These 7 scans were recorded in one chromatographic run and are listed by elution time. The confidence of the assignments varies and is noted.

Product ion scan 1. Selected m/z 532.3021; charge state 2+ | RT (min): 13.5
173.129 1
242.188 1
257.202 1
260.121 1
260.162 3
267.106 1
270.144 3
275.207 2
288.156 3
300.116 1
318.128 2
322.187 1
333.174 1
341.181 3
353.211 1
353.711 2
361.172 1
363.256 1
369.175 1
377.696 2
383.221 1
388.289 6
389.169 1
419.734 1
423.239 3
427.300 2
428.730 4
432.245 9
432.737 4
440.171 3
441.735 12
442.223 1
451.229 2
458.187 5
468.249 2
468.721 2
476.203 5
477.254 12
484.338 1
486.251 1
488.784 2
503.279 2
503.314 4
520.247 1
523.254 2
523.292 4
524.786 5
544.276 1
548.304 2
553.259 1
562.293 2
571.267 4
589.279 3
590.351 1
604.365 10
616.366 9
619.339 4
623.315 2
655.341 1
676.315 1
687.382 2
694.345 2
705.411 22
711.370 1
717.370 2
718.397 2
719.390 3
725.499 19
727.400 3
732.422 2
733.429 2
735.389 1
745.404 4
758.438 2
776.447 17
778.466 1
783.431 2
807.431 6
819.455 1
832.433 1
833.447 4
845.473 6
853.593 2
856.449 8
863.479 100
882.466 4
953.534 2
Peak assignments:
275.207  y2
388.289  y3
503.314  y4
604.365  y5
705.411  y6
353.211  y6²⁺
776.447  y7
863.479  y8
432.245  y8²⁺
488.784  y9²⁺
288.156  b3
676.315  b7
758.438  y7-H2O
845.473  y8-H2O
423.239  y8-H2O²⁺
270.144  b3-H2O
341.181  b4-H2O
442.223  b5-H2O
173.129  a2
260.162  a3
523.292  parent-H2O²⁺
242.188  int(LK)
260.121  int(SAT)
300.116  int(TTD-H2O)
318.128  int(TTD)
361.172  int(SATT)
Candidate peptides: {"SISATTDLKK": "secure, 99%"}
Explained intensity: 54%

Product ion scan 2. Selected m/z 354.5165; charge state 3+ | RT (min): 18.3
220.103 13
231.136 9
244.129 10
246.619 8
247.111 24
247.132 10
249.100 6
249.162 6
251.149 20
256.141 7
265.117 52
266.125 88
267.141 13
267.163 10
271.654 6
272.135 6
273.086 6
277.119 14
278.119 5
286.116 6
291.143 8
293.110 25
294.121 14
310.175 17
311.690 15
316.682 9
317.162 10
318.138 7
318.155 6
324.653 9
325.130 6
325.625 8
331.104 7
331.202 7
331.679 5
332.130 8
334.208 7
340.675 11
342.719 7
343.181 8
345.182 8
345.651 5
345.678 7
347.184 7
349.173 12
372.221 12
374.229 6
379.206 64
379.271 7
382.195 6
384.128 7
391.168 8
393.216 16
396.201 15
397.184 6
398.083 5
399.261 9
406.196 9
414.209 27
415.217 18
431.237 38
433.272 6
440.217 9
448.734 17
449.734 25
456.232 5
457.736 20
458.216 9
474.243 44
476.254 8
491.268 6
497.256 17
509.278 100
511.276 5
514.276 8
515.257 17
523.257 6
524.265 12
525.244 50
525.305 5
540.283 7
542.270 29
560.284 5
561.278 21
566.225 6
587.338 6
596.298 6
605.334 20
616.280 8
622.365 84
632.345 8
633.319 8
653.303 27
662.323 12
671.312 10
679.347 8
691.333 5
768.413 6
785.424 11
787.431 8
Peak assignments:
372.221  y3
509.278  y4
622.365  y5
311.690  y5²⁺
785.424  y6
393.216  y6²⁺
457.736  y7²⁺
277.119  b2
458.216  b7²⁺
491.268  y4-H2O
605.334  y5-NH3
448.734  y7-H2O²⁺
379.206  int(LHQ)
406.196  int(EYL)
414.209  int(YLH)
542.270  int(YLHQ)
Candidate peptides: {"FEYLHQPK": "secure, 99%"}
Explained intensity: 31%

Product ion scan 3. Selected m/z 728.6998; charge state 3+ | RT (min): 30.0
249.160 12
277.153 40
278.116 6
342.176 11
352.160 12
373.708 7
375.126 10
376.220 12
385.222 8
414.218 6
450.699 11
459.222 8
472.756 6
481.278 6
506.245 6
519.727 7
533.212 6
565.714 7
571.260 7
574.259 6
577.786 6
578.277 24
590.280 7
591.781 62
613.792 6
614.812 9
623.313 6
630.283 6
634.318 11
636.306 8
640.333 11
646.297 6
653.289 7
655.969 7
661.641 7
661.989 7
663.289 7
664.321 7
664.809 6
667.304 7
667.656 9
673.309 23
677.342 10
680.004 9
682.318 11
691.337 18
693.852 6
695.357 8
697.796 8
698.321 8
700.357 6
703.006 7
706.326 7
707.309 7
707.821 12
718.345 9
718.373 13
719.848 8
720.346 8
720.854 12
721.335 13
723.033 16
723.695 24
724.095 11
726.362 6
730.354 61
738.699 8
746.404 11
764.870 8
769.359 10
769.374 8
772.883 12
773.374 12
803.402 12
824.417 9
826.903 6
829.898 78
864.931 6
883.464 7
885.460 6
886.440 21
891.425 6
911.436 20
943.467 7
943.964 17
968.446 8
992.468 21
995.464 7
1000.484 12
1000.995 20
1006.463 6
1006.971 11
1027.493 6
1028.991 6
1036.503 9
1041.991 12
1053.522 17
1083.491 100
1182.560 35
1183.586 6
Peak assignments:
746.404  y6
373.708  y6²⁺
886.440  y15²⁺
943.467  y16²⁺
1000.484  y17²⁺
1027.493  y18-NH3²⁺
723.033  parent-NH3³⁺
1000.995  y17²⁺ 13C
Candidate peptides: {"LANNVNYNLTASYLNEKDK": "uncertain, 60%"}

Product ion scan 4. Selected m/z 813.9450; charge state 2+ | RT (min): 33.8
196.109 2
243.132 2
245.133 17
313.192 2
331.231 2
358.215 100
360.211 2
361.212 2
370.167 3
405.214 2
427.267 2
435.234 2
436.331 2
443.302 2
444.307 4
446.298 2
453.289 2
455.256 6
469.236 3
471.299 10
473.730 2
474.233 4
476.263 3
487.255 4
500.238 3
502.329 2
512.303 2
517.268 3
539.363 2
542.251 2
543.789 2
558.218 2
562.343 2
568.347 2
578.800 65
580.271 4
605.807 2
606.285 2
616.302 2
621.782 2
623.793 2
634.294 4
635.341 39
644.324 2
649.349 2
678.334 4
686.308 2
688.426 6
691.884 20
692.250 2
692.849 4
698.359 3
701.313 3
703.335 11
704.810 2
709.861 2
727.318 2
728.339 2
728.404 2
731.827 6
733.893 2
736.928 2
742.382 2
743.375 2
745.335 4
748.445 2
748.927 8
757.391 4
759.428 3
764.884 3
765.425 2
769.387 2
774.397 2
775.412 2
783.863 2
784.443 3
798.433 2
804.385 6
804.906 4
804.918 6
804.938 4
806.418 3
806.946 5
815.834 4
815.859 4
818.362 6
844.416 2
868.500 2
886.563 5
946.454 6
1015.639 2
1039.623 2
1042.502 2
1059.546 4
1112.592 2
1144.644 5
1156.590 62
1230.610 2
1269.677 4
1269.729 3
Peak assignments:
517.268  y4
703.335  y6
818.362  y7
946.454  y8
473.730  y8²⁺
1059.546  y9
1156.590  y10
578.800  y10²⁺
1269.677  y11
635.341  y11²⁺
691.884  y12²⁺
245.133  b2
358.215  b3
471.299  b4
568.347  b5
686.308  y6-NH3
453.289  b4-H2O
443.302  a4
804.938  parent-H2O²⁺
Candidate peptides: {"MLIIPIKDGENIDR": "secure, 99%"}
Explained intensity: 61%

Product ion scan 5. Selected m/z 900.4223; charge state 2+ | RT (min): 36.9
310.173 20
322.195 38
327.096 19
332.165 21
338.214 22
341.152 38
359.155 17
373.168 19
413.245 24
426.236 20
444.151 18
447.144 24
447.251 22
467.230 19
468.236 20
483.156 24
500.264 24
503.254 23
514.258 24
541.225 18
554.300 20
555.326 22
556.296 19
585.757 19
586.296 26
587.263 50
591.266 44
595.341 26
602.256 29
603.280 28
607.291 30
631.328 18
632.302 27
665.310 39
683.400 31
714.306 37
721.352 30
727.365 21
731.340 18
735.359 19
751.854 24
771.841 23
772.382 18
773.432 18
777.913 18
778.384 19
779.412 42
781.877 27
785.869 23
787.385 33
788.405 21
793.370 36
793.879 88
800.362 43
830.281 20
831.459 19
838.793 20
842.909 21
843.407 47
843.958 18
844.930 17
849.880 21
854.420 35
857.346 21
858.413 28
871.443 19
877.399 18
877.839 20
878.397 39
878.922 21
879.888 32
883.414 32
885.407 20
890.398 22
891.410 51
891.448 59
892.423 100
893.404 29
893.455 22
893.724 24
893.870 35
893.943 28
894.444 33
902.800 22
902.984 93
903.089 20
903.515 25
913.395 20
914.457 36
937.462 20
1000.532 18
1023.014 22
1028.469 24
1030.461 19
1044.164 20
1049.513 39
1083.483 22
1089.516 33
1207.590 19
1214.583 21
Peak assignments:
800.362  y6
1028.469  y8
607.291  y10²⁺
721.352  y12²⁺
793.370  y14²⁺
842.909  y15²⁺
359.155  b4
587.263  b6
772.382  b8
341.152  b4-H2O
891.410  parent-H2O²⁺
Candidate peptides: {"DVGSIDGKDISFEDFR": "probable, 90%"}
Explained intensity: 13%

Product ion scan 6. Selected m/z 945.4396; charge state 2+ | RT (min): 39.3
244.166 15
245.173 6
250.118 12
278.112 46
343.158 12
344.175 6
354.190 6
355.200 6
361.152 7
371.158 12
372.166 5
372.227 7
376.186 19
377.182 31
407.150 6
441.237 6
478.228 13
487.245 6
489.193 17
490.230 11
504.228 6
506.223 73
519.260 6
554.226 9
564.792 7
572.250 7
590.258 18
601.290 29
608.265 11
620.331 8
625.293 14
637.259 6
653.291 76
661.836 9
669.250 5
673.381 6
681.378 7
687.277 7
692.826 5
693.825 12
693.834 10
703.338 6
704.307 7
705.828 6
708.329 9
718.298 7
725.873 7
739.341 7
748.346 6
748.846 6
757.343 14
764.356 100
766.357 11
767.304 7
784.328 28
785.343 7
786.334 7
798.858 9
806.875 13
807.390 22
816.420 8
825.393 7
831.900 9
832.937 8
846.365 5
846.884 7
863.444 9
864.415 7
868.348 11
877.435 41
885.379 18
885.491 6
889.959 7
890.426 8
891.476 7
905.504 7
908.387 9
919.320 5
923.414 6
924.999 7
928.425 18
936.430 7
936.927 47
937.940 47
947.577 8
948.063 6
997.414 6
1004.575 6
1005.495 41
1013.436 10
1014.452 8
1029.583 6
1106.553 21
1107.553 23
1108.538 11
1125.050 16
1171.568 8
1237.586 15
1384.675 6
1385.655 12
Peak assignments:
244.166  y2
372.227  y3
487.245  y4
601.290  y5
764.356  y6
877.435  y7
1005.495  y8
1106.553  y9
1237.586  y10
1384.675  y11
692.826  y11²⁺
757.343  y12²⁺
806.875  y13²⁺
278.112  b2
377.182  b3
506.223  b4
653.291  b5
784.328  b6
885.379  b7
1013.436  b8
355.200  y3-NH3
748.346  y12-H2O²⁺
748.846  y12-NH3²⁺
489.193  b4-NH3
767.304  b6-NH3
868.348  b7-NH3
250.118  a2
478.228  a4
625.293  a5
936.430  parent-H2O²⁺
936.927  parent-NH3²⁺
343.158  int(NVE)
361.152  int(MTQ)
376.186  int(VEF)
490.230  int(NVEF)
1107.553  y9 13C
Candidate peptides: {"YNVEFMTQIYNDQPK": "secure, 99%"}
Explained intensity: 59%

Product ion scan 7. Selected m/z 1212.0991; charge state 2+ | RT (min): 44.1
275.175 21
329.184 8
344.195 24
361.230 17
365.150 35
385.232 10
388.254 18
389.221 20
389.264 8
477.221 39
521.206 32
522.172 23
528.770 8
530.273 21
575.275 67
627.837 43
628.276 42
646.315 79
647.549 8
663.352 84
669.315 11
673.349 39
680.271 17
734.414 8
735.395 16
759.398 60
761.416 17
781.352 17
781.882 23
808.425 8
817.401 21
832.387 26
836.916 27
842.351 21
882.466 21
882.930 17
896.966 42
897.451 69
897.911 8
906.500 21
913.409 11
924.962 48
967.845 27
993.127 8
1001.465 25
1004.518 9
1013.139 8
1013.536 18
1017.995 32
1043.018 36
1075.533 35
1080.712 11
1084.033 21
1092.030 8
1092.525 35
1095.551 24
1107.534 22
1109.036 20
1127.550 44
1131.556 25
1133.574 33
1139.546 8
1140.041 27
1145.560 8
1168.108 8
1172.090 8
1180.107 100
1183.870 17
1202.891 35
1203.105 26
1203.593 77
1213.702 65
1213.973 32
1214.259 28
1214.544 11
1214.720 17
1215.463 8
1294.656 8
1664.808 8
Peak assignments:
275.175  y2
388.254  y3
663.352  y5
897.451  y7
1145.560  y9
1664.808  y13
924.962  y15²⁺
1017.995  y17²⁺
389.221  b4
575.275  b6
646.315  b7
759.398  b8
1131.556  b11
1127.550  y9-H2O
1180.107  parent-CH4SO²⁺
1203.105  parent-H2O²⁺
1203.593  parent-NH3²⁺
Candidate peptides: {"AVAFGEALKDEFFTYAM[Oxidation]QLQK": "secure, 99%"}
Explained intensity: 38%

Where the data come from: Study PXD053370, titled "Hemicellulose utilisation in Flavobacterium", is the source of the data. In terms of species, the sample is from Flavobacterium sp. F52. Cultures harvested at mid-late growth, lysed by boiling in LDS buffer, single SDS-PAGE gel band excised, reduced/alkylated, trypsin digested; nanoLC-ESI-MS/MS on Orbitrap Fusion, 60 min gradient, 25 cm column; MaxQuant LFQ. Experimental condition: material: whole cells; medium: minimal A medium with glucose. The digestion used trypsin. The instrument in this experiment was Orbitrap Fusion.